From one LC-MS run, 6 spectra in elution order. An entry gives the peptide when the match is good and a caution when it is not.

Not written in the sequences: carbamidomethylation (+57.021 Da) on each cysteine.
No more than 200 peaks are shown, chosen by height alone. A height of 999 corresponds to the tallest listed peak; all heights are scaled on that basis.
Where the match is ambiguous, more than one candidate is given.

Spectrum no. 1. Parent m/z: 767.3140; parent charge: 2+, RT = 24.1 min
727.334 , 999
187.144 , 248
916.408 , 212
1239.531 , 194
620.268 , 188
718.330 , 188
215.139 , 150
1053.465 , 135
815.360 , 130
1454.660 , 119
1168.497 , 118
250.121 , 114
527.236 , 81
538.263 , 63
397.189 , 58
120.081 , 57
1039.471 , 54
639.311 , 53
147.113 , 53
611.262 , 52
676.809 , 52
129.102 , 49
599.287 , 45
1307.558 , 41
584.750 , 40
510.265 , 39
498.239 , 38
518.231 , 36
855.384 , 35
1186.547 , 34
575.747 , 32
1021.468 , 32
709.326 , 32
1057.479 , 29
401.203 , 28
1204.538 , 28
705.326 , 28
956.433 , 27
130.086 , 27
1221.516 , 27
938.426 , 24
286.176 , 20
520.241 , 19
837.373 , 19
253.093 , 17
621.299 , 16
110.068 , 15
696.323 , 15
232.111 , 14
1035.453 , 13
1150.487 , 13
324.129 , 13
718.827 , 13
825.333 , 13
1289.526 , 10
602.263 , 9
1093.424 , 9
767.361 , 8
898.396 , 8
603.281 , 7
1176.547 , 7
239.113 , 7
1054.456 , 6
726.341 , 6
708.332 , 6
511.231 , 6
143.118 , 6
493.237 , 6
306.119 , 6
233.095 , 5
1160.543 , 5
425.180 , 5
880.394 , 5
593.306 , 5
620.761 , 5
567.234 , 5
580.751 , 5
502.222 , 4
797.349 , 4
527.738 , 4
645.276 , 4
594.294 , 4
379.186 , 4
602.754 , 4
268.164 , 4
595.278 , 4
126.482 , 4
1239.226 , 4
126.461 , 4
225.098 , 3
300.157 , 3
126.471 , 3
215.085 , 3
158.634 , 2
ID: unknown

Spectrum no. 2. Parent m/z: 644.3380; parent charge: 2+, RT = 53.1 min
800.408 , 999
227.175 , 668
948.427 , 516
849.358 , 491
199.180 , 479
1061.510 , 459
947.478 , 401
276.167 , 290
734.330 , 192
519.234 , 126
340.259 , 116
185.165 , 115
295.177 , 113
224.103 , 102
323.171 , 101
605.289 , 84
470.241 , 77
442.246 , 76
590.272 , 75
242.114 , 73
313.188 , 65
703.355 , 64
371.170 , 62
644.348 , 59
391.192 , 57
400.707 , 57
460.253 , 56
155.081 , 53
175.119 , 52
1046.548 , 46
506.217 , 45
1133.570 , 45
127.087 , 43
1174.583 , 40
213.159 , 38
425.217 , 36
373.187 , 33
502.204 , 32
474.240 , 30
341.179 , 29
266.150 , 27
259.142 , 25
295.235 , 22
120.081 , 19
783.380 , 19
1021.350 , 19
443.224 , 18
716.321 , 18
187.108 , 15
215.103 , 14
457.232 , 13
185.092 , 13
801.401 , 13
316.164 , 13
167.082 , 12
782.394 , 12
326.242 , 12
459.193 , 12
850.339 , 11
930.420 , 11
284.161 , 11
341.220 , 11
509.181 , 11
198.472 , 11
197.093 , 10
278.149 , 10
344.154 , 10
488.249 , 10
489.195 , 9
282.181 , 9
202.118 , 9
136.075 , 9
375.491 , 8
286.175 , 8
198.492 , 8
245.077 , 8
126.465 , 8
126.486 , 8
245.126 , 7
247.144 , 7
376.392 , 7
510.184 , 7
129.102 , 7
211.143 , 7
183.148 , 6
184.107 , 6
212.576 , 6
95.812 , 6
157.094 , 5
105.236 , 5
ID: no confident match
A peptide near this m/z would explain some peaks: ILIVDEVDDTR (2+), giving 175.119 [y(1)+], 227.175 [b(2)+], 276.167 [y(2)+], 340.259 [b(3)+], 391.192 [y(3)+], 506.217 [y(4)+], 605.289 [y(5)+], 734.330 [y(6)+], 849.358 [y(7)+], 948.427 [y(8)+], 1061.510 [y(9)+]

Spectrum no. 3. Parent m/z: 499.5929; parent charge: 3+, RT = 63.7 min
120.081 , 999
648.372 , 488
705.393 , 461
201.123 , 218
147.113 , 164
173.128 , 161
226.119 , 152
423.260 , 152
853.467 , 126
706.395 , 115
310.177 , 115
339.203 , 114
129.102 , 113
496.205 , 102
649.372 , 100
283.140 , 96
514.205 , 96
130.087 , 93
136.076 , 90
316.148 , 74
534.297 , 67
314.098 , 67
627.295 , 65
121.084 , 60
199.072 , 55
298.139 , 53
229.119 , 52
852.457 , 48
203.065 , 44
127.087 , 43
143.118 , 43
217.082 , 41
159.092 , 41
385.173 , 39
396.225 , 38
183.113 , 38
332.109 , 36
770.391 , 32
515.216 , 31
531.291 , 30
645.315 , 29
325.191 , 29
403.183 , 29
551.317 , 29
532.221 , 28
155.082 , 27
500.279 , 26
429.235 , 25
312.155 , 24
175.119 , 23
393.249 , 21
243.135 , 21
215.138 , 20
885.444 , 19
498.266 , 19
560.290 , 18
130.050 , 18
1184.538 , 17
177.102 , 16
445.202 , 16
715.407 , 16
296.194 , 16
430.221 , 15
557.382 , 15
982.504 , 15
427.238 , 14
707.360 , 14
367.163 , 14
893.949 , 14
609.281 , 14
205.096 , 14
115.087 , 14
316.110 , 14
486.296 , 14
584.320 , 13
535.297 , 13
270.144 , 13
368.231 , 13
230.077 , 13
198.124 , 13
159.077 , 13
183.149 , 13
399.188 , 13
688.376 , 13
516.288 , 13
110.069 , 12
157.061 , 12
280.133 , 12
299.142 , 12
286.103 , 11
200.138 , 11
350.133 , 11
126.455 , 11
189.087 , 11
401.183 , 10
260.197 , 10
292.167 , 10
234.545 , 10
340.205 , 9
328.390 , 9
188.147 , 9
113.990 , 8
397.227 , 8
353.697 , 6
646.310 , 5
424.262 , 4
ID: unassigned

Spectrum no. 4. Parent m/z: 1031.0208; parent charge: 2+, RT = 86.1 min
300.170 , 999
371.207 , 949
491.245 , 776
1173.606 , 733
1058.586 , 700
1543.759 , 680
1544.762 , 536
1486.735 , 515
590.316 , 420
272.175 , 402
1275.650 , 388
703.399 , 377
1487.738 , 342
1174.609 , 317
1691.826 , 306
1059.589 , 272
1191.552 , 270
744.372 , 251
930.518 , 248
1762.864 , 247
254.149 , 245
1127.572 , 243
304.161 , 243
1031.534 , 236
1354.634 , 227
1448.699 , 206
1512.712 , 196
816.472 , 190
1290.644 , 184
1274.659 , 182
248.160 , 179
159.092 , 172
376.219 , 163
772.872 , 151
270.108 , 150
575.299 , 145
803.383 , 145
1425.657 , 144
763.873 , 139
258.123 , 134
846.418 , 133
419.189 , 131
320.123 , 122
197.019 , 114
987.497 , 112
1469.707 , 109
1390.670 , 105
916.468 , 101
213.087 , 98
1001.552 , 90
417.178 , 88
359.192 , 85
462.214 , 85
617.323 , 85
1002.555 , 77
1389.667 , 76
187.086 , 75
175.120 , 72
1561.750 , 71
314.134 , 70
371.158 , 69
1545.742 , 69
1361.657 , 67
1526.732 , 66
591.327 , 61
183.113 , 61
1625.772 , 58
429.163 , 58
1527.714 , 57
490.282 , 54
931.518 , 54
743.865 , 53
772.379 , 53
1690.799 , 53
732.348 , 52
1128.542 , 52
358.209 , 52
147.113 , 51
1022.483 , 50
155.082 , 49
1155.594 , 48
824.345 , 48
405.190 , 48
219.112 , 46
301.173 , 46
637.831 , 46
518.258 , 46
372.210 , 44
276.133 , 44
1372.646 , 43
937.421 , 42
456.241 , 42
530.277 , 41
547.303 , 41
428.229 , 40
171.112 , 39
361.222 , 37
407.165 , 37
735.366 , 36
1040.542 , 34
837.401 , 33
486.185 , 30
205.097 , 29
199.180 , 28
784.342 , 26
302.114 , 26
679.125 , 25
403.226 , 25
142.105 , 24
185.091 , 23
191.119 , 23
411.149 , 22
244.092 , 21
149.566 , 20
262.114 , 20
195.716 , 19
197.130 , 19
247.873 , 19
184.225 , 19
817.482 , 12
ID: no confident match
A peptide near this m/z would explain some peaks: YSSVLSAYGM[+15.9949]ALADVVDER (2+), giving 175.120 [y(1)+], 304.161 [y(2)+], 419.189 [y(3)+], 518.258 [y(4)+], 617.323 [y(5)+], 732.348 [y(6)+], 916.468 [y(8)+], 1354.634 [y(12)+]

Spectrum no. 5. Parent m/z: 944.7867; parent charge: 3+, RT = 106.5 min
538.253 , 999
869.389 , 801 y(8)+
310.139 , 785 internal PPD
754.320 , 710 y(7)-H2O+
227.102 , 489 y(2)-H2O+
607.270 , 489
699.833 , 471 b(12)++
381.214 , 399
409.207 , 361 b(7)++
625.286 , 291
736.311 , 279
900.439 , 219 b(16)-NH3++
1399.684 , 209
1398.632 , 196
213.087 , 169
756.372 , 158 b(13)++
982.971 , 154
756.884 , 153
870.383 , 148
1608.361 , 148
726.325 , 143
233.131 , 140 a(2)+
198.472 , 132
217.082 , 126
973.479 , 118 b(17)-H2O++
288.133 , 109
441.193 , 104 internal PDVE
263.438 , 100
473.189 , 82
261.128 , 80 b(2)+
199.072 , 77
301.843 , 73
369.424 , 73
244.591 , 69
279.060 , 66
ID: M[+15.9949]LGKEEIEHLMALFGTFPPDVESEP (weak, 40%); else MLGKEEIEHLM[+15.9949]ALFGTFPPDVESEP (very weak, 20%); else another sequence or form (weak, 40%)
Positional isomers that this scan does not fully resolve.

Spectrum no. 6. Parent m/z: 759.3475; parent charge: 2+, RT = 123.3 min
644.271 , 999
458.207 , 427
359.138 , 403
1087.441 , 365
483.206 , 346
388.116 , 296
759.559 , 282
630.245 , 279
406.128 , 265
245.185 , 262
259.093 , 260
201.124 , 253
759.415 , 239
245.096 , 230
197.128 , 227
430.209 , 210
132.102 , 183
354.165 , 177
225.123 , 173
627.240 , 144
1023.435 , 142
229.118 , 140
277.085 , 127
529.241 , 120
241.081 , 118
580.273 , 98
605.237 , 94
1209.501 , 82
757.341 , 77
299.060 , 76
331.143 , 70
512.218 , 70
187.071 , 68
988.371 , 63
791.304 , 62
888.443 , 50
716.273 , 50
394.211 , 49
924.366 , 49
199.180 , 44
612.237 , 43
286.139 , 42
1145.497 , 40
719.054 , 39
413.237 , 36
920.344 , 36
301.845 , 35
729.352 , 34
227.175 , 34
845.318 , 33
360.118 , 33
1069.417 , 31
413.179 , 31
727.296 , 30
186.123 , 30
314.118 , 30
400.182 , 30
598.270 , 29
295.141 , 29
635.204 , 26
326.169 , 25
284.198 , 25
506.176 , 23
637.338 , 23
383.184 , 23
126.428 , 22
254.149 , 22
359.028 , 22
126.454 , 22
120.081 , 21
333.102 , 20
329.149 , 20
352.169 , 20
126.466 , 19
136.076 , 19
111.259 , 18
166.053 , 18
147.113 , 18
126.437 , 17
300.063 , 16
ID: no peptide assigned

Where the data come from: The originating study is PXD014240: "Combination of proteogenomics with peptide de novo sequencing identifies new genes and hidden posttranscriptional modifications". Species: Sordaria macrospora. Conditions of this sample: strain: R19027 (wild type); genotype: wild type; genome: PRJNA391581; material: mycelium; time: 7 days; medium: BMM liquid medium; method: trypsin digestion, pH 8. The proteins were cleaved with trypsin.